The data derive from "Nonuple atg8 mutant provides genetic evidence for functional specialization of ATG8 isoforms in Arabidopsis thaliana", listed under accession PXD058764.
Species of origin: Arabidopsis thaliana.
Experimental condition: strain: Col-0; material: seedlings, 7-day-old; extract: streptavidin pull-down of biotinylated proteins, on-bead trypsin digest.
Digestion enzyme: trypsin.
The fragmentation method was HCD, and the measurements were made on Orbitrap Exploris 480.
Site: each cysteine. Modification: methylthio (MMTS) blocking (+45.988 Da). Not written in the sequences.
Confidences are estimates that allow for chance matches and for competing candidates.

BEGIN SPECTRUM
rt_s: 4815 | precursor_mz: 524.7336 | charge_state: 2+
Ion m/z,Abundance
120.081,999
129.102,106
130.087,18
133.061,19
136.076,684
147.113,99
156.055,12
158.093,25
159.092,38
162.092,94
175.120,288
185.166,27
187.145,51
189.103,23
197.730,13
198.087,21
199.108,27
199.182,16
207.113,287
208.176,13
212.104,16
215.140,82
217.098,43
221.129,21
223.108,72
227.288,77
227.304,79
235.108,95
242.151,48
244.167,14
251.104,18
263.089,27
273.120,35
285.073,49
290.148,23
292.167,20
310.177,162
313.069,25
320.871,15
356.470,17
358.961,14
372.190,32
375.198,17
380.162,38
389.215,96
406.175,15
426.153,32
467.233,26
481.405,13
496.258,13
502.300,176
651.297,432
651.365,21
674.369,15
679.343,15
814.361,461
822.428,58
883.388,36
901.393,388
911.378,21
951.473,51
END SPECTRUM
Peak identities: {"immonium F": 120.081, "immonium Y": 136.076, "y1-NH3": 158.093, "y1": 175.120, "a2": 207.113, "b2-H2O": 217.098, "internal SY-CO": 223.108, "b2": 235.108, "internal SY": 251.104, "internal CL": 263.089, "y2-NH3": 273.120, "internal YC-CO": 285.073, "y2": 290.148, "internal YC": 313.069, "y3-NH3": 372.190, "b3-H2O": 380.162, "y3": 389.215, "internal YCL": 426.153, "y4": 502.300, "y5": 651.297, "y6": 814.361, "y7-H2O": 883.388, "y7": 901.393}
Interpretation: FSYCLVDR
Estimated probability: 99%
Error: +0.8 ppm
Backbone bonds with an ion: 7 of 7
Observed mass: 1047.453 Da